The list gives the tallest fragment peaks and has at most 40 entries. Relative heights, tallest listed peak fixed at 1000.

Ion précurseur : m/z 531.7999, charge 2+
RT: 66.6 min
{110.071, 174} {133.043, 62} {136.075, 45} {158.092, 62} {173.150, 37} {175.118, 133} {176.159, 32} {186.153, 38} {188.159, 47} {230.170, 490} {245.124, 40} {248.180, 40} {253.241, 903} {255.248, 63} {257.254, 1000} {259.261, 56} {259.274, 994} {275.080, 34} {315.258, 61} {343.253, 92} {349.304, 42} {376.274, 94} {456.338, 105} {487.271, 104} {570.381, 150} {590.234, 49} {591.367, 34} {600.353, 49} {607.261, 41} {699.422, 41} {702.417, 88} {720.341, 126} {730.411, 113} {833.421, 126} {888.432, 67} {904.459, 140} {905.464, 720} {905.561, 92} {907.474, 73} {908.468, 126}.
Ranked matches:
1) [TMT6plex]-LLNC[Carbamidomethyl]ASR (fairly confident)
Modifications: a TMT 6/10/11-plex tag on the N-terminus and carbamidomethylation on C4
Error: -0.2 ppm
Bond coverage: 5 of 6
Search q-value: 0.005
Neutral mass: 1061.585 Da
Order not shown by the fragments: A5-S6
Ions assigned: {"133.04": "imm C(cam)", "158.09": "y1-NH3+", "175.12": "y1+", "230.17": "intact tag", "245.12": "y2-NH3+", "315.26": "a1+", "343.25": "b1+", "456.34": "b2+", "570.38": "b3+", "590.23": "y5-NH3+", "607.26": "y5+", "702.42": "a4+", "720.34": "y6+", "730.41": "b4+"}

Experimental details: The sample was taken from Mytilus galloprovincialis. Conditions of this sample: run type: fraction series; material: gills; mixed conditions: control, solvent control (acetone) and TDCPP 10 µg/L at 7 and 28 days; extract: high pH reversed-phase peptide fraction; fraction: fraction 7. Digest: trypsin. Spectra were acquired on LTQ Orbitrap Elite.